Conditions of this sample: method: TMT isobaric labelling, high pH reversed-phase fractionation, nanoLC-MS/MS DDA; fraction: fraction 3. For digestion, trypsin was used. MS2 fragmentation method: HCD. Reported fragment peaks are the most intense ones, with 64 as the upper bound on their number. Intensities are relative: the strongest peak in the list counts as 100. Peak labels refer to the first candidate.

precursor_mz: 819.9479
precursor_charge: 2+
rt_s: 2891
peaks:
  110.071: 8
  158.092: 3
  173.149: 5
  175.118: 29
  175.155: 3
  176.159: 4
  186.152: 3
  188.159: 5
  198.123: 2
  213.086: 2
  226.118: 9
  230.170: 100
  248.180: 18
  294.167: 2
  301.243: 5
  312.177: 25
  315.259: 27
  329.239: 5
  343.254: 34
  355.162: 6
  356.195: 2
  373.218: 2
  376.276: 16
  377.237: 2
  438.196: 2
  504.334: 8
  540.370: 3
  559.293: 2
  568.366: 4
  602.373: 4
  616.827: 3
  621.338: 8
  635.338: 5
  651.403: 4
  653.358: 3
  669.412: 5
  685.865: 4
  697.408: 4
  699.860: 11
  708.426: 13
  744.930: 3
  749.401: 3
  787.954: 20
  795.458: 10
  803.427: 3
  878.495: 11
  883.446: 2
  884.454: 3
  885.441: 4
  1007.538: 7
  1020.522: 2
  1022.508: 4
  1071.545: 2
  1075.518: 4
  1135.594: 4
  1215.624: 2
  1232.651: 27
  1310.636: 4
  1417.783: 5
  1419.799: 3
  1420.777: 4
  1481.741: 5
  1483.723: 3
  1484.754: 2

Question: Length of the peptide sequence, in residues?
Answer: Its length is 10 residues.

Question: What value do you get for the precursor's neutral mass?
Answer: It is 1637.881 Da, since (m/z − 1.00728) × 2 gives that value.

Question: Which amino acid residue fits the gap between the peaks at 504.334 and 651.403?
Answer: The gap equals 147.069 and corresponds to phenylalanine (F), which has a residue mass of 147.068.

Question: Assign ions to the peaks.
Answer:
376.276,y1 +K[TMT6plex]
504.334,y2 +Q
651.403,y3 +F
708.426,y4 +G
795.458,y5 +S
1071.545,y7 +EM[Oxidation]
343.254,b1 +[TMT6plex]-L
568.366,b3 +PQ
697.408,b4 +E
878.495,y6-CH4SO
1007.538,y7-CH4SO
1135.594,y8-CH4SO
1232.651,y9-CH4SO
315.259,a1
540.370,a3
669.412,a4
787.954,precursor-CH4SO++
355.162,internal-PQE
230.170,whole tag

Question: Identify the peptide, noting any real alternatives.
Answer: [TMT6plex]-LPQEM[Oxidation]SGFQK[TMT6plex], probability 0.99

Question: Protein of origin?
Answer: Complement component receptor 1-like protein (Cr1l, Q64735, Mus musculus), residues 344 to 353.

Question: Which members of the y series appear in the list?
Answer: y1, y2, y3, y4, y5 and y7.

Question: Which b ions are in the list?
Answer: b1, b3 and b4.

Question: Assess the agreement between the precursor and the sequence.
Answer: Calc. m/z 819.9499, error -2.5 ppm.